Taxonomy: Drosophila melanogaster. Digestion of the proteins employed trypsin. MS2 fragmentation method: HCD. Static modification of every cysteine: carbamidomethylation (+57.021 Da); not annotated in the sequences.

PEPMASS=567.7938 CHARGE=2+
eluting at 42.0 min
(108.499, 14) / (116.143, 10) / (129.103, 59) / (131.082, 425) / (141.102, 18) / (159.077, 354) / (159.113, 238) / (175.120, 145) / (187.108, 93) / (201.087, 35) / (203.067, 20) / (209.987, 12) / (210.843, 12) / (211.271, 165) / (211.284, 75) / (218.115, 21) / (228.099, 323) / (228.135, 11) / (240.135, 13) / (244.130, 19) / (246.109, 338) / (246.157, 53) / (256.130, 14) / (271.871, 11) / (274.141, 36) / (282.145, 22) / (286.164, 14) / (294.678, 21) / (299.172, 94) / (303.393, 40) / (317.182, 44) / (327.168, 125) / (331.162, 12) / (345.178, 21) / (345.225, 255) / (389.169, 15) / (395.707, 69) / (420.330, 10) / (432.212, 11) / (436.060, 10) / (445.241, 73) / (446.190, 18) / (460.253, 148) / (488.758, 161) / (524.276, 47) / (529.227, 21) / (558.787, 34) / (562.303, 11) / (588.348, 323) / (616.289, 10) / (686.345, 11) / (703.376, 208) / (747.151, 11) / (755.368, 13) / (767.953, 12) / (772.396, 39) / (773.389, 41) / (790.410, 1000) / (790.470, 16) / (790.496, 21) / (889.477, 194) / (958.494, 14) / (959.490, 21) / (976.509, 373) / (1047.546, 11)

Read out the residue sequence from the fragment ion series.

A neutral mass of 1133.573 Da follows from the precursor at m/z 567.7938 with charge 2+.

The y series is read from the C-terminus and starts from water plus a proton (19.018):
y1 175.120: +156.102 = R
y2 246.157: +71.037 = A
y3 345.225: +99.068 = V
y4 460.253: +115.028 = D
y5 588.348: +128.095 = K
y6 703.376: +115.028 = D
y7 790.410: +87.034 = S
y8 889.477: +99.067 = V
y9 976.509: +87.032 = S
y10 1047.546: +71.037 = A
Beyond the last y ion, up to the whole peptide (MH+): 87.03 = S

b ladder (N-terminus first), start = proton (1.007):
b2 159.077: +158.070 = possibly A + S, or G + T
b3 246.109: +87.032 = S
b4 345.178: +99.069 = V
b5 432.212: +87.034 = S

We match the spectrum to SASVSDKDVAR, calculated mass 1133.568 Da.

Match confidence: 99%
Annotation:
ion	m/z
a(2)	131.082
b(2)	159.077
internal SV-CO	159.113
y(1)	175.120
internal SV	187.108
internal SD	203.067
a(3)	218.115
b(3)-H2O	228.099
internal DK	244.130
b(3)	246.109
y(2)	246.157
internal SVS-H2O	256.130
internal SVS	274.141
y(5)-NH3++	286.164
y(5)++	294.678
a(4)	317.182
b(4)-H2O	327.168
internal SDK	331.162
b(4)	345.178
y(3)	345.225
internal SVSD	389.169
y(7)++	395.707
b(5)	432.212
y(8)++	445.241
internal SDKD	446.190
y(4)	460.253
y(9)++	488.758
y(10)++	524.276
b(6)-H2O	529.227
p-H2O++	558.787
y(5)	588.348
y(6)-NH3	686.345
y(6)	703.376
y(7)-H2O	772.396
y(7)-NH3	773.389
y(7)	790.410
y(8)	889.477
y(9)-H2O	958.494
y(9)-NH3	959.490
y(9)	976.509
y(10)	1047.546